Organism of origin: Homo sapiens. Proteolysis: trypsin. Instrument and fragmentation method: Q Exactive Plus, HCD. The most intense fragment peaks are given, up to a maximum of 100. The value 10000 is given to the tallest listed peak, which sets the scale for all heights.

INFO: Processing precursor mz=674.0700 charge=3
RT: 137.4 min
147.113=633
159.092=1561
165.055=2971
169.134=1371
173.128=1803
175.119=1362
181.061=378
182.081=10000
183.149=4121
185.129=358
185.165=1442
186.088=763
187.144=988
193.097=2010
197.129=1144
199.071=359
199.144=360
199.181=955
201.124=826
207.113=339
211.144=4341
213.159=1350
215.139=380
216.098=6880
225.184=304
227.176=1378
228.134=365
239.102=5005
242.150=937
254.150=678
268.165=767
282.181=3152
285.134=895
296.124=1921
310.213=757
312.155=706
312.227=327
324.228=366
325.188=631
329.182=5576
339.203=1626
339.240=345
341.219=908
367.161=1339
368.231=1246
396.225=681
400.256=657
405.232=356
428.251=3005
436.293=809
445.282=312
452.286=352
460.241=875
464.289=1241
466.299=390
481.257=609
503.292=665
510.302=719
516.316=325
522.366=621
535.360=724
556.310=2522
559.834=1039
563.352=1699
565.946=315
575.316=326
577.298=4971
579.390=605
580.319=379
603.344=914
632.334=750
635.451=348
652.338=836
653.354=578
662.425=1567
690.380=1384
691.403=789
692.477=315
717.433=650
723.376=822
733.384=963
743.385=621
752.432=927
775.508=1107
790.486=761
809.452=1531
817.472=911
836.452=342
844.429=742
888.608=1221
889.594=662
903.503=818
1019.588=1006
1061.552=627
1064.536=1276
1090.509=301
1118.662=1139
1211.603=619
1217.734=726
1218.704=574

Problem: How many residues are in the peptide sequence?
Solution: Residues: 20.

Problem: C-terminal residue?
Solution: It is tyrosine (Y).

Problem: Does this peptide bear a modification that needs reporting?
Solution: No modification to report.

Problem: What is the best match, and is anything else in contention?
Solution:
1) SQLVQPVGPLVVLLPLAGGY: 99%

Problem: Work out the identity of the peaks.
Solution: y1 = 182.08, y2 = 239.10, y3 = 296.12, y4 = 367.16, y6 = 577.30, y7 = 690.38, b2 = 216.10, b3 = 329.18, b4 = 428.25, b5 = 556.31, b7 = 752.43, b8 = 809.45, b10 = 1019.59, b11 = 1118.66, b12 = 1217.73, b2-NH3 = 199.07, b3-NH3 = 312.16, a4 = 400.26, internal AGG = 186.09, internal LAG = 242.15, internal PVG = 254.15, internal GPL = 268.17, internal PLA = 282.18, internal PLV = 310.21, internal LVV = 312.23, internal LLP = 324.23, internal VQP = 325.19, internal PLAG = 339.20, internal QLV = 341.22, internal PLAGG = 396.23, internal PVGPL = 464.29, internal PLVVL = 522.37, internal PVGPLV = 563.35, internal PLVVLL = 635.45

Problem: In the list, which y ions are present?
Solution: y1, y2, y3, y4, y6 and y7.

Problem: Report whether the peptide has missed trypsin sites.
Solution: None present.

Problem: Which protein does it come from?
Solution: Proprotein convertase subtilisin/kexin type 9 (PCSK9, Q8NBP7), residues 274 to 293.